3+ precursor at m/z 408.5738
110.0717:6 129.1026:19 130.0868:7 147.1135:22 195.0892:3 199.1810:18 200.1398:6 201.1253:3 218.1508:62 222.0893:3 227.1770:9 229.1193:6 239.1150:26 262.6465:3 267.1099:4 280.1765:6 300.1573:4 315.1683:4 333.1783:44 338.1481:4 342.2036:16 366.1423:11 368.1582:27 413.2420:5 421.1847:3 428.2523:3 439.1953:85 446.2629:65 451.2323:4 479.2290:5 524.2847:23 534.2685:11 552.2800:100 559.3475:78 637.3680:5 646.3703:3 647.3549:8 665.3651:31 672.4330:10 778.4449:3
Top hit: THEALILLDAK
Confidence in the match: confident
Also possible: -
Formula: C55H94N14O17 | Precursor mass error: +6.1 ppm | Protein: Heat resistance protein YfdX1 (C3Y92_06055, A0A4P6HIE6) | Location: 77-87 | Measured neutral mass: 1222.700 Da
Peak assignments: {"110.0717": "imm. H", "129.1026": "y1-H2O+", "130.0868": "y1-NH3+", "147.1135": "y1+", "199.1810": "internal LI-CO", "200.1398": "y2-H2O+", "201.1253": "y2-NH3+", "218.1508": "y2+", "227.1770": "internal LI", "229.1193": "internal LD", "239.1150": "b2+", "267.1099": "internal HE", "280.1765": "y5++", "300.1573": "internal LDA", "315.1683": "y3-H2O+", "333.1783": "y3+", "338.1481": "internal HEA", "342.2036": "internal LLD", "368.1582": "b3+", "413.2420": "internal LLDA", "421.1847": "b4-H2O+", "428.2523": "y4-H2O+", "439.1953": "b4+", "446.2629": "y4+", "451.2323": "internal HEAL", "524.2847": "a5+", "534.2685": "b5-H2O+", "552.2800": "b5+", "559.3475": "y5+", "637.3680": "a6+", "647.3549": "b6-H2O+", "665.3651": "b6+", "672.4330": "y6+", "778.4449": "b7+"}

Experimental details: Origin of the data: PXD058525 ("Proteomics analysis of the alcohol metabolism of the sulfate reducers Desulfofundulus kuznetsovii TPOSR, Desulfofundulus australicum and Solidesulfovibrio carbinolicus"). Enzyme: trypsin. Instrument: Orbitrap Exploris 480, HCD.